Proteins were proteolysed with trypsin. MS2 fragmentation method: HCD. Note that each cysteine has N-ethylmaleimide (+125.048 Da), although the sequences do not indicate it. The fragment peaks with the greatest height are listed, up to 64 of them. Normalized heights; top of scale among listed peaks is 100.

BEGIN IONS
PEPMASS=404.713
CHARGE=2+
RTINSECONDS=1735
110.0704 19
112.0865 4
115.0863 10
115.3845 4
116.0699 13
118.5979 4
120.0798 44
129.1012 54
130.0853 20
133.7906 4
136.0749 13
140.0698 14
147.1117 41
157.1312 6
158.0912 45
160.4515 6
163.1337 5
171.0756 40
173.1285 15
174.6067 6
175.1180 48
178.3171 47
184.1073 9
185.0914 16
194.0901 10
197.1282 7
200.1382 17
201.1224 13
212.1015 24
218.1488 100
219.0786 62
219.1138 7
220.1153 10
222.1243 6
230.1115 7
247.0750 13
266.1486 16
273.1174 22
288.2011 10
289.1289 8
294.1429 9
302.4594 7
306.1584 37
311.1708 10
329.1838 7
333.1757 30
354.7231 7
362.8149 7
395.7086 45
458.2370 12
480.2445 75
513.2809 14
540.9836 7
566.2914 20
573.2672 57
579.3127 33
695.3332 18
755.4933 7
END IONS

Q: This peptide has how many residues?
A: Its length is 7 residues.

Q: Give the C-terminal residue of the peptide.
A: Lysine, i.e. K.

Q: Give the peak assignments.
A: immonium F 120.08; y1-H2O 129.10; y1-NH3 130.09; y1 147.11; y2-H2O 200.14; y2-NH3 201.12; b2-H2O 212.10; y2 218.15; b2 230.11; b3-H2O 311.17; b3 329.18; y3 333.18; prec-H2O(2+) 395.71; b4-H2O 458.24; y4 480.24; b5-H2O 573.27; y5 579.31

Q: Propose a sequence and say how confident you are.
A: QTVFDAK (confidence 95%)

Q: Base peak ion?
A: The peak at m/z 218.1488 belongs to y2, i.e. the last 2 residues (AK), charge 1+.

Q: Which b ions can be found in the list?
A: b2 and b3.